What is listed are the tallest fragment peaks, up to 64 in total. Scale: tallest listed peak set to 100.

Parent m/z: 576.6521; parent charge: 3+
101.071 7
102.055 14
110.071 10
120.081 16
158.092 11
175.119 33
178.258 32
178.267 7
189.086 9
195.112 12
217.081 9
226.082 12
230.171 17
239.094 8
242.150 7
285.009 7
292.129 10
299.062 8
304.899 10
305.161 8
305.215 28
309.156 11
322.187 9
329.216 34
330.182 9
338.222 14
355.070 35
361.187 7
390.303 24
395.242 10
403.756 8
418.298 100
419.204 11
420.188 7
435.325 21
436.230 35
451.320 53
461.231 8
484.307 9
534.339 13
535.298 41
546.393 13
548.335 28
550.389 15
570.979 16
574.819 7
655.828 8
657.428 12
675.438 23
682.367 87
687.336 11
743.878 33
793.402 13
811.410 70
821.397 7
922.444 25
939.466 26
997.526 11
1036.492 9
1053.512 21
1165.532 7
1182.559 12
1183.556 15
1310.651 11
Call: LK[+304.2071]ENQEFVNFR [near certain, 99%]
Mods: a TMTpro tag on K2; Matched intensity: 52%; From protein: Protein NipSnap homolog 2 (Nipsnap2, O55126); Location: 139-149; Organism: Mus musculus; Measured neutral mass: 1726.934 Da; Order taken from the database: L1-K2
Assigned peaks: 101.071 imm Q | 102.055 imm E | 120.081 imm F | 158.092 y1-NH3 | 175.119 y1 | 305.161 y2-NH3 | 305.215 cleaved tag | 322.187 y2 | 329.216 b3-H2O++ | 338.222 b3++ | 361.187 int. FVN | 395.242 b4++ | 419.204 y3-NH3 | 436.230 y3 | 461.231 y7-H2O++ | 535.298 y4 | 546.393 b2 | 570.979 prec-NH3+++ | 657.428 b3-H2O | 675.438 b3 | 682.367 y5 | 793.402 y6-H2O | 811.410 y6 | 922.444 y7-NH3 | 939.466 y7 | 1036.492 y8-NH3 | 1053.512 y8 | 1165.532 y9-NH3 | 1182.559 y9 | 1183.556 y9 M+1

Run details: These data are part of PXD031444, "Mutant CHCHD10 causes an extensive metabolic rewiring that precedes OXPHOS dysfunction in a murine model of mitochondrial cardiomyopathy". The biological material was derived from Mus musculus. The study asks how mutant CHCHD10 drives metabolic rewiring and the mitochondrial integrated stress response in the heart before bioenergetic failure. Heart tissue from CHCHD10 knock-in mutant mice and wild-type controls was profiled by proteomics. The peptides result from digestion with trypsin. Instrument and fragmentation method: Orbitrap Fusion Lumos, HCD.